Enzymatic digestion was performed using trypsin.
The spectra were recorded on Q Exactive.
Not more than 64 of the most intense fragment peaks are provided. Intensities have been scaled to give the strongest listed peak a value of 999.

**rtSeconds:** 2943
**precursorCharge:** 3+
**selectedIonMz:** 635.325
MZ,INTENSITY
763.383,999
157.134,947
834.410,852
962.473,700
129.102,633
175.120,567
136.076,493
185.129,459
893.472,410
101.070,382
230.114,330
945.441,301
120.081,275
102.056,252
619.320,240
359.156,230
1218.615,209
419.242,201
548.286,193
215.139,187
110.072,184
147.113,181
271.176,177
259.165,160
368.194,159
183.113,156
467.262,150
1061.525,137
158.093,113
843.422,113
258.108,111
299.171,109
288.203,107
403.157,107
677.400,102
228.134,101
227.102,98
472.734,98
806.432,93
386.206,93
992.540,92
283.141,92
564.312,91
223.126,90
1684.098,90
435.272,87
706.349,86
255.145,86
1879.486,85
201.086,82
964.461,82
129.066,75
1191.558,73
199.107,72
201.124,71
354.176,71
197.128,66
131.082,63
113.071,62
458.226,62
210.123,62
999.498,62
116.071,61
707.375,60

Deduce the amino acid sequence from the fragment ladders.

The precursor's neutral mass is 1902.953 Da, given m/z 635.325 and charge 3+.

Take water plus a proton (19.018) as the start and read the y series from the C-terminus:
y1 175.120: +156.102 = R
y2 288.203: +113.083 = L/I
y3 419.242: +131.039 = M
y4 548.286: +129.044 = E
y5 619.320: +71.034 = A
y6 706.349: +87.029 = S
y7 763.383: +57.034 = G
y8 834.410: +71.027 = A
y9 962.473: +128.063 = Q
y10 1061.525: +99.052 = V
From the last y ion up to MH+: 842.44 = a gap, left open

From the N-terminus, the b series, with one proton (1.007) as its origin:
b2 185.129: +184.122 = possibly A + L/I
b3 299.171: +114.042 = N
b4 386.206: +87.035 = S
b ion 843.422: +457.216 = a gap, left open

Sequence with mass gaps: [gap 184.122]NS[gap 457.216]VQAGSAEMLR. Each L may be isoleucine.

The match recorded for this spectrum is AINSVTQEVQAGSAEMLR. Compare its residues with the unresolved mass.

184.122 = AI (calculated 184.121)
457.216 = VTQE (calculated 457.217)
Total: 1902.947 Da calculated, 1902.953 Da from the precursor.

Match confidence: near certain, 99%
Assignments:
* 101.070 = imm. Q
* 102.056 = imm. E
* 129.066 = AG internal
* 157.134 = a2
* 158.093 = y1-NH3
* 175.120 = y1
* 183.113 = VT-H2O internal
* 185.129 = b2
* 201.086 = AE internal
* 201.124 = VT internal
* 210.123 = y3^2
* 228.134 = IN internal
* 230.114 = TQ internal
* 258.108 = QE internal
* 271.176 = a3
* 288.203 = y2
* 299.171 = b3
* 359.156 = TQE internal
* 368.194 = b4-H2O
* 386.206 = b4
* 419.242 = y3
* 458.226 = VTQE internal
* 467.262 = b5-H2O
* 472.734 = y9-H2O^2
* 548.286 = y4
* 619.320 = y5
* 706.349 = y6
* 763.383 = y7
* 834.410 = y8
* 843.422 = b8
* 945.441 = y9-NH3
* 962.473 = y9
* 1061.525 = y10
Likely also present: KEDAKLPEVSELEFIR (3+, m/z 635.01): y3 435.272, y4 564.312, y5 677.400, y7 893.472, y8 992.540